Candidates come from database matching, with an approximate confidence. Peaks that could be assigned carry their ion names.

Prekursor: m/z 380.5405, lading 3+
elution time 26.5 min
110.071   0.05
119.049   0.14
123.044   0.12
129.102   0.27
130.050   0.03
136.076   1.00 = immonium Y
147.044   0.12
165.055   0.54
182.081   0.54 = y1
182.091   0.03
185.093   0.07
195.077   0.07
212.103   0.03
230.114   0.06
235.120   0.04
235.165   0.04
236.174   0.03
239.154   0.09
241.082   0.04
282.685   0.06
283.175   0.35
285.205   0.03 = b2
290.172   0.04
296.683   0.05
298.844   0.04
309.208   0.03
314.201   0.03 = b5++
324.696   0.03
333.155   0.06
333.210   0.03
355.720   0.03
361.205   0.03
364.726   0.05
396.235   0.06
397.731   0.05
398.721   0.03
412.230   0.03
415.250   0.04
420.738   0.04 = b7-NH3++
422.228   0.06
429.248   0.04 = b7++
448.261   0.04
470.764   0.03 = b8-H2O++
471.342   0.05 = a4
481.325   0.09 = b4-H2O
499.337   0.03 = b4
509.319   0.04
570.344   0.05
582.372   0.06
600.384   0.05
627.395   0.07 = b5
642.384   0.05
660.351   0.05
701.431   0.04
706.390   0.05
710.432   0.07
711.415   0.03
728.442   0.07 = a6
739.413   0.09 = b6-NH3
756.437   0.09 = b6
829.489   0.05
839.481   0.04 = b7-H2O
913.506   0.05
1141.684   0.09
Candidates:
1. RKLTQETTY 0.99
Modified residues: none
Elemental formula: C49H82N14O17
Calculated mass: 1138.5982 Da
Precursor error: +1.3 ppm
Share of listed intensity explained: 38%
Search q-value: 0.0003

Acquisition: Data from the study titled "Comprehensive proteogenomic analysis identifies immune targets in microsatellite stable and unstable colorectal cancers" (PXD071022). This sample is of Homo sapiens origin. Conditions of this sample: material: primary tumor tissue (colon); clinical group: colorectal adenocarcinoma; extract: HLA class I peptides (W6/32 immunoprecipitation). The peptides were not produced by a protease digestion step. Acquisition instrument: Orbitrap Ascend.